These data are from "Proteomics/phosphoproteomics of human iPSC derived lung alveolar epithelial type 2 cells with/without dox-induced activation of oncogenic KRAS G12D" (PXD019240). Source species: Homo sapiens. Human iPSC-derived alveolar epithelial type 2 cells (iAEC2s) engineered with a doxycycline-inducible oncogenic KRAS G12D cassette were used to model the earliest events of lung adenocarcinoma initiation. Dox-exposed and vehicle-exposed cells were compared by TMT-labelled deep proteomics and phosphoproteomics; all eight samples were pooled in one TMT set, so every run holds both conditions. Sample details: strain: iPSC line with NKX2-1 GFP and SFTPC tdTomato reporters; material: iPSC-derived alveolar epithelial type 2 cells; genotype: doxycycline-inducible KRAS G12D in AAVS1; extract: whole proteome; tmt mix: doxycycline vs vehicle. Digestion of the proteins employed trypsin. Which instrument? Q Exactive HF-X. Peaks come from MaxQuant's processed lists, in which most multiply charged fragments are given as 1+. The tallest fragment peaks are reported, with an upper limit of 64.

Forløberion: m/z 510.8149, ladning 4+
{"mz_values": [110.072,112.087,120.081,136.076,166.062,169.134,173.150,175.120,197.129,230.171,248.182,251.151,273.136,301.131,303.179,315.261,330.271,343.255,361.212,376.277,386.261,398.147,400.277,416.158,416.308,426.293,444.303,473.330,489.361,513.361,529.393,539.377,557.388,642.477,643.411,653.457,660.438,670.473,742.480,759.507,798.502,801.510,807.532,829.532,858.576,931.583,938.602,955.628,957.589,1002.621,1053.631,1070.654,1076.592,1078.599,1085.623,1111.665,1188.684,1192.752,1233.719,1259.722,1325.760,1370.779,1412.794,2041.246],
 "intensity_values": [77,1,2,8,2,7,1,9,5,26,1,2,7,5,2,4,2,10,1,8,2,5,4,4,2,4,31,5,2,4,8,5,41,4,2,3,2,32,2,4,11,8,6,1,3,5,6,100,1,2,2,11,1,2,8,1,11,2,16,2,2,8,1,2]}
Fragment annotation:
* 175.12 = y1 +R
* 303.18 = y2 +Q
* 660.44 = y3 +K(tmt)
* 759.51 = y4 +V
* 858.58 = y5 +V
* 955.63 = y6 +P
* 1070.65 = y7 +D
* 1233.72 = y8 +Y
* 1370.78 = y9 +H
* 343.26 = b1 +(tmt)-L
* 444.30 = b2 +T
* 557.39 = b3 +L
* 670.47 = b4 +L
* 807.53 = b5 +H
* 1085.62 = b7 +YD
* 643.41 = y3-NH3
* 742.48 = y4-NH3
* 938.60 = y6-NH3
* 1053.63 = y7-NH3
* 426.29 = b2-H2O
* 539.38 = b3-H2O
* 315.26 = a1
* 416.31 = a2
* 529.39 = a3
* 642.48 = a4
* 169.13 = PV-CO internal
* 197.13 = PV internal
* 251.15 = LH internal
* 273.14 = HY-CO internal
* 301.13 = HY internal
* 416.16 = HYD internal
* 653.46 = PVVK(tmt) internal
* 110.07 = imm H
* 112.09 = imm R-NH3
* 136.08 = imm Y
* 230.17 = tag ion
Best match: (tmt)-LTLLHYDPVVK(tmt)QR (confidence 99%)
Calculated mass: 2039.2297 Da; Share of listed intensity explained: 83%; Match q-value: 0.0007; Source protein: Large ribosomal subunit protein bL33m (MRPL33, O75394); Position in protein: 41-53; Species: Homo sapiens; Observed mass: 2039.230 Da